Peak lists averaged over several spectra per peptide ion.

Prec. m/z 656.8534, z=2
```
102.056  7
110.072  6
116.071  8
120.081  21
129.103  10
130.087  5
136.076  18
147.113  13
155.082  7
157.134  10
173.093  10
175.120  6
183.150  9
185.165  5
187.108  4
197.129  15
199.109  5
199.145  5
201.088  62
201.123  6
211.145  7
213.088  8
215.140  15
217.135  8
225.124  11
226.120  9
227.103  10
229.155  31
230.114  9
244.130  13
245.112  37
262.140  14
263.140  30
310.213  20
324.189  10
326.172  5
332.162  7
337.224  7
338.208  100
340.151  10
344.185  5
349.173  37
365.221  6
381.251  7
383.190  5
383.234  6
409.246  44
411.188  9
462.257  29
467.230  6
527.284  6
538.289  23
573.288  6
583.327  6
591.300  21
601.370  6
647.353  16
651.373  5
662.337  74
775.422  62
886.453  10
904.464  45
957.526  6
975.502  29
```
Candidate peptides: {"E[Glu->pyro-Glu]LLAEIAELSDK": "99%"}
Molecular formula: C58H97N13O21
Explained intensity: 68%
Protein match: Alkyl hydroperoxide reductase subunit F (ahpF, P35340)
Position in protein: 38-49
Species: Escherichia coli
Assignments:
```
102.056  7 = immonium E
110.072  6 = none
116.071  8 = none
120.081  21 = none
129.103  10 = y1-H2O
130.087  5 = y1-NH3
136.076  18 = none
147.113  13 = y1
155.082  7 = none
157.134  10 = none
173.093  10 = internal AE-CO
175.120  6 = none
183.150  9 = none
185.165  5 = none
187.108  4 = none
197.129  15 = a2
199.109  5 = none
199.145  5 = none
201.088  62 = internal AE
201.123  6 = internal LS
211.145  7 = none
213.088  8 = none
215.140  15 = none
217.135  8 = none
225.124  11 = b2
226.120  9 = none
227.103  10 = none
229.155  31 = none
230.114  9 = none
244.130  13 = y2-H2O
245.112  37 = y2-NH3
262.140  14 = y2
263.140  30 = none
310.213  20 = a3
324.189  10 = none
326.172  5 = none
332.162  7 = none
337.224  7 = none
338.208  100 = b3
340.151  10 = none
344.185  5 = none
349.173  37 = y3
365.221  6 = none
381.251  7 = a4
383.190  5 = none
383.234  6 = none
409.246  44 = b4
411.188  9 = none
462.257  29 = y4
467.230  6 = none
527.284  6 = none
538.289  23 = b5
573.288  6 = y5-H2O
583.327  6 = none
591.300  21 = y5
601.370  6 = none
647.353  16 = none
651.373  5 = b6
662.337  74 = y6
775.422  62 = y7
886.453  10 = y8-H2O
904.464  45 = y8
957.526  6 = none
975.502  29 = y9
```

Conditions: Species of origin: Escherichia coli. The method of fragmentation was HCD.